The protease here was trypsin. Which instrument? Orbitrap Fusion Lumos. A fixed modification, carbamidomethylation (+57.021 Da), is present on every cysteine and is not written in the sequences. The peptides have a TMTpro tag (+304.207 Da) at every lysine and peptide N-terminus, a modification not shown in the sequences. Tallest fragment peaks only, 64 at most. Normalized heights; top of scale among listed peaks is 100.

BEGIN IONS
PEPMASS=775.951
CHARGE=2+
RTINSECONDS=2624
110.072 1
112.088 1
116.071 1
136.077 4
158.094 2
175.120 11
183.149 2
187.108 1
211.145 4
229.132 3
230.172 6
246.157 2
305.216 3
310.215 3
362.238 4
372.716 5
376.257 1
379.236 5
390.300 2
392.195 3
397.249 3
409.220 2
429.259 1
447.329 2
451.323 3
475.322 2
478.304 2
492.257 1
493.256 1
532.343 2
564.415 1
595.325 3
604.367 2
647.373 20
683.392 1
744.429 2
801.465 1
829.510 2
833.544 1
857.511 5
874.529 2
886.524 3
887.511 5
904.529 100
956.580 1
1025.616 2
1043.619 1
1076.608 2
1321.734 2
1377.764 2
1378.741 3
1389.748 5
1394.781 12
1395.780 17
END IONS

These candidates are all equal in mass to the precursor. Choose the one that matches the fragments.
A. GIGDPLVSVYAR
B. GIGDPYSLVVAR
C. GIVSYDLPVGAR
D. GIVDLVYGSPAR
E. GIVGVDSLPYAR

Best fit: A

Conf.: 0.99
Assigned peaks:
112.088	immonium R-NH3
136.077	immonium Y
158.094	y_1-NH3+
175.120	y_1+
183.149	PL-CO internal
187.108	VS internal
211.145	PL internal
229.132	y_2-NH3+
246.157	y_2+
305.216	intact tag
310.215	PLV internal
362.238	b_1+
392.195	y_3-NH3+
397.249	PLVS internal
409.220	y_3+
447.329	a_2+
475.322	b_2+
532.343	b_3+
595.325	y_5+
647.373	b_4+
744.429	b_5+
829.510	a_6+
857.511	b_6+
886.524	y_8-H2O+
887.511	y_8-NH3+
904.529	y_8+
956.580	b_7+
1025.616	b_8-H2O+
1043.619	b_8+